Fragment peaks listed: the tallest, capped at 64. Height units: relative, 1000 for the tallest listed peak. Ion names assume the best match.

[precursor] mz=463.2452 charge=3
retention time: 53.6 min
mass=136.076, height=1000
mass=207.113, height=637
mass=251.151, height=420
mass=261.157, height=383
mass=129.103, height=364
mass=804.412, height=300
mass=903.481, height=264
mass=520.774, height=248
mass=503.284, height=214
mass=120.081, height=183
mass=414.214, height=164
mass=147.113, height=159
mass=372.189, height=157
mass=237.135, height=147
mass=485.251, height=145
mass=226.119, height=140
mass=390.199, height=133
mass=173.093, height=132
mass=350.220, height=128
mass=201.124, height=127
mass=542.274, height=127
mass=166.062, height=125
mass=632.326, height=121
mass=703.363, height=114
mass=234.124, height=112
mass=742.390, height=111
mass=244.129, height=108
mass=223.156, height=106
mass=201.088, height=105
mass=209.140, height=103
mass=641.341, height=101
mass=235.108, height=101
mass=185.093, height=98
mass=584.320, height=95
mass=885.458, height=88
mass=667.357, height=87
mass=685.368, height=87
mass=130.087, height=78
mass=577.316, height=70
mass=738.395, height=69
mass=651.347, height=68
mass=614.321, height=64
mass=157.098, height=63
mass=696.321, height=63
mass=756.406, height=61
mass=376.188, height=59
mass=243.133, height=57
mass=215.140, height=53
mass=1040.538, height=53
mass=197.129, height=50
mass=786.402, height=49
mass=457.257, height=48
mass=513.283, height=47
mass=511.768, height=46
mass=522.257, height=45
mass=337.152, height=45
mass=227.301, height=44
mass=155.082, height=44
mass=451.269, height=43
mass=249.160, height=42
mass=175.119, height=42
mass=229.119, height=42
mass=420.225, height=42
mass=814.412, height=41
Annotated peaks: y1 +K at 147.113, y2 +N at 261.157, y3 +E at 390.199, y4 +L at 503.284, y5 +E at 632.326, y6 +A at 703.363, y7 +T at 804.412, y8 +V at 903.481, y9 +H at 1040.538, y9^2 at 520.774, y10^2 +L at 577.316, b2 +AY at 235.108, b4 +LH at 485.251, b5 +V at 584.320, b6 +T at 685.368, b7 +A at 756.406, y1-18 at 129.103, y1-17 at 130.087, y2-17 at 244.129, y3-18 at 372.189, y5-18 at 614.321, y7-18 at 786.402, y9-18^2 at 511.768, b4-18^2 at 234.124, b6-18 at 667.357, b7-18 at 738.395, a2 at 207.113, a4 at 457.257, int. TA-18 at 155.082, int. TA at 173.093, int. AE at 201.088, int. VT at 201.124, int. HV-28 at 209.140, int. EL-28 at 215.140, int. LH-28 at 223.156, int. HV at 237.135, int. EL at 243.133, int. LH at 251.151, int. LHV at 350.220, int. YLH at 414.214, int. LHVT at 451.269, int. YLHV at 513.283, Imm-Y at 136.076
Interpretation: AYLHVTAELENK
Confidence: 99%
Mass error: -0.4 ppm
Explained intensity: 81%
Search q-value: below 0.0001
Order not fixed by the main ion series: A1-Y2

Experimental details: The origin of the sample is Arabidopsis thaliana. Peptides were generated by digestion with trypsin. Mass spectrometer: Orbitrap Exploris 480. Fragmentation method: HCD.